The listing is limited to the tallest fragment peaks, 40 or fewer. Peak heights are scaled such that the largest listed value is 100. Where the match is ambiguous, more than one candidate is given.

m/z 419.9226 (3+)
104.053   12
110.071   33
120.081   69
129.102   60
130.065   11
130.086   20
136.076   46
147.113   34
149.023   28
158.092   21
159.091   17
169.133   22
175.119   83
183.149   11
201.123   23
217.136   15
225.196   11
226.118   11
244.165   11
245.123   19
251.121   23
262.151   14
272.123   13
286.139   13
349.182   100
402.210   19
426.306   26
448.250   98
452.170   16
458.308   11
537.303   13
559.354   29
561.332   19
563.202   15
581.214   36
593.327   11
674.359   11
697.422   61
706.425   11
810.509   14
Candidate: KLAIVGDIVSSR [0.99]
Mods: none; Elemental formula: C55H100N16O17; Theoretical neutral mass: 1256.7452 Da; Explained intensity: 43%
Annotated peaks:
175.119 y1
262.151 y2
349.182 y3
448.250 y4
561.332 y5
426.306 b4
697.422 b7
810.509 b8
158.092 y1-NH3
245.123 y2-NH3
272.123 internal VGD
286.139 internal GDI

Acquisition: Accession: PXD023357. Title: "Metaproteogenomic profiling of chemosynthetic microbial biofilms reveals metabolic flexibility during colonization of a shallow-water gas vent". Experimental condition: organism: microbial mat metagenome (Epsilon- and Gammaproteobacteria); material: filamentous microbial biofilm; setting: shallow-water marine gas vent, about 3 m depth; extract: total protein, Laemmli buffer and urea, in-gel trypsin digest; method: label-free nanoLC-MS/MS, C18, Q Exactive HF, data-dependent acquisition. Proteins were digested with trypsin.